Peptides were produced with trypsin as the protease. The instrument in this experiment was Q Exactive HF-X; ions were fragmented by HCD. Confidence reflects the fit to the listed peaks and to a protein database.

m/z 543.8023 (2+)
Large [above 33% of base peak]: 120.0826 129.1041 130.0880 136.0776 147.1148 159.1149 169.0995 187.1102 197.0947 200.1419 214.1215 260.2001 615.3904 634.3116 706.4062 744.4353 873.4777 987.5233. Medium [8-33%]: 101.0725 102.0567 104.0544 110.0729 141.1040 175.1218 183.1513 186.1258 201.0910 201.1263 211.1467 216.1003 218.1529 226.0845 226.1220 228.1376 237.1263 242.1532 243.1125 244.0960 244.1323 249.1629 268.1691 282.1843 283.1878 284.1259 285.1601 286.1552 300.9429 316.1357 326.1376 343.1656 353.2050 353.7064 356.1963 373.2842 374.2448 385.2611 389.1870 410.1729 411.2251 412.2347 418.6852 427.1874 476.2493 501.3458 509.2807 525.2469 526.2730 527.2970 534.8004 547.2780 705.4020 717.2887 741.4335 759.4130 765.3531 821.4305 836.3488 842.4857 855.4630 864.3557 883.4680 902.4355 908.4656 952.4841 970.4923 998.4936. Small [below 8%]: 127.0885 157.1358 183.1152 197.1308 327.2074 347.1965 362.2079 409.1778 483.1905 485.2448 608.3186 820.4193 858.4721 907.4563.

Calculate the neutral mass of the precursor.
The expression (m/z − 1.00728) × 2 evaluates to 1085.590 Da.

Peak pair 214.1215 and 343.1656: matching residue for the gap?
The spacing of 129.0441 matches glutamate (E), whose residue mass is 129.0426.

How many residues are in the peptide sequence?
Length: 9 residues.

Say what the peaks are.
147.1148 y1 | 260.2001 y2 | 373.2842 y3 | 501.3458 y4 | 615.3904 y5 | 744.4353 y6 | 873.4777 y7 | 987.5233 y8 | 214.1215 b2 | 343.1656 b3 | 129.1041 y1-H2O | 130.0880 y1-NH3 | 855.4630 y7-H2O | 970.4923 y8-NH3 | 197.0947 b2-NH3 | 326.1376 b3-NH3 | 186.1258 a2 | 534.8004 p-H2O++ | 356.1963 internal NQL | 485.2448 internal ENQL | 101.0725 imm(Q) | 102.0567 imm(E)

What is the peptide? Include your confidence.
VNEENQLLK (99%)
Apparently also in the isolation window: DTDRDNFMSAEEAK (3+, m/z 543.57): 218.1529 y2 | 347.1965 y3 | 547.2780 y5 | 634.3116 y6 | 717.2887 b6 | 765.3531 y7 | 864.3557 b7